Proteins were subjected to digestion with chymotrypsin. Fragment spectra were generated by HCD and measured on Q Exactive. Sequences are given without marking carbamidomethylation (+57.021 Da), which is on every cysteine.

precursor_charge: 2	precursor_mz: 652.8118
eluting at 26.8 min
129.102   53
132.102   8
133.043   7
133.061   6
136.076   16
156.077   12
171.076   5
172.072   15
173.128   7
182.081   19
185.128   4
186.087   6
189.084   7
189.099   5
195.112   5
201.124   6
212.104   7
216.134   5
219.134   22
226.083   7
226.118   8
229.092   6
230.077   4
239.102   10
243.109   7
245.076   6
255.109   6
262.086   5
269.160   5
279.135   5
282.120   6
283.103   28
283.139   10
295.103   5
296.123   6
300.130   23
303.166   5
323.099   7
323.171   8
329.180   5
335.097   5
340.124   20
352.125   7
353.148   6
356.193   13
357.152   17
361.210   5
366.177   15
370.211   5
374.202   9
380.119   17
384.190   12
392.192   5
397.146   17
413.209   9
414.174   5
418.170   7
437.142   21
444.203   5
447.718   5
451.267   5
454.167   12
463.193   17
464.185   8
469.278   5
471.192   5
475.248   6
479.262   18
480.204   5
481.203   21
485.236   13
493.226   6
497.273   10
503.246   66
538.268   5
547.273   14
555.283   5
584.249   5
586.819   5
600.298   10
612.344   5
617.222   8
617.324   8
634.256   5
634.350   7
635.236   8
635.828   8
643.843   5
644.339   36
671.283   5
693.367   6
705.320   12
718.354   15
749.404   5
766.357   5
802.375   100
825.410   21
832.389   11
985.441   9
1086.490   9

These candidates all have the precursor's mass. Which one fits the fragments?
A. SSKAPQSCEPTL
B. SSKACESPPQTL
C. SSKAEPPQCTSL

C = SSKAEPPQCTSL.

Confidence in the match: 99%
What each peak is: 802.375 y7, 503.246 b5, 219.134 y2, 825.410 b8, 485.236 b5-H2O, 356.193 b4-H2O, 705.320 y6, 600.298 b6, 374.202 b4, 413.209 b8++, 1086.490 b10, 985.441 b9, 323.171 int. PPQ, 132.102 y1, 133.043 imm C(cam), 475.248 a5, 201.124 y2-H2O, 493.226 b9++, 584.249 int. PPQCT, 329.180 int. KAE, 303.166 b3, 671.283 int. PPQCTS